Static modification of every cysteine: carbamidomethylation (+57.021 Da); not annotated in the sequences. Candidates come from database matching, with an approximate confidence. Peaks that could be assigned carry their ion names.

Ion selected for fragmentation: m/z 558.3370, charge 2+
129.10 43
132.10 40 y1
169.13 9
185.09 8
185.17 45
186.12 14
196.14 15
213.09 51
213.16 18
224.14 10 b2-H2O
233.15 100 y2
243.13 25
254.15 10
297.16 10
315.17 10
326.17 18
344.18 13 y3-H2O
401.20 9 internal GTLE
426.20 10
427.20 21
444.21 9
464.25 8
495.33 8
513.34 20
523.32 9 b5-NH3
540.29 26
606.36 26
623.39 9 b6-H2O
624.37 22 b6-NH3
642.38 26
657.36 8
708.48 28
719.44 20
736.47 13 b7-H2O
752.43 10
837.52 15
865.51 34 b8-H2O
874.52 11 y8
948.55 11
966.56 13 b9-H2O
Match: QIKLGTLETL, 90%
Modified residues: none; Precursor error: -0.3 ppm; Share of listed intensity explained: 35%; Protein: Brix domain-containing protein ZK795.3 (ZK795.3, O62518); Position in protein: 252-261; Species: Caenorhabditis elegans; Order taken from the database: Q1-I2, K3-E8

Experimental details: This one is from Caenorhabditis elegans. Sample conditions: strain: syp-4::ha(ie29); gfp::cosa-1(meIs8); genotype: HA-tagged SYP-4, GFP-tagged COSA-1; material: meiotic nuclei from germline; time: young adult (48 hours after L1); medium: peptone-enriched nematode growth medium with E. coli OP50; treatment: bait: anti-HA antibody (SYP-4::HA); extract: anti-HA immunoprecipitation, in-gel digestion. Cleavage enzyme: chymotrypsin.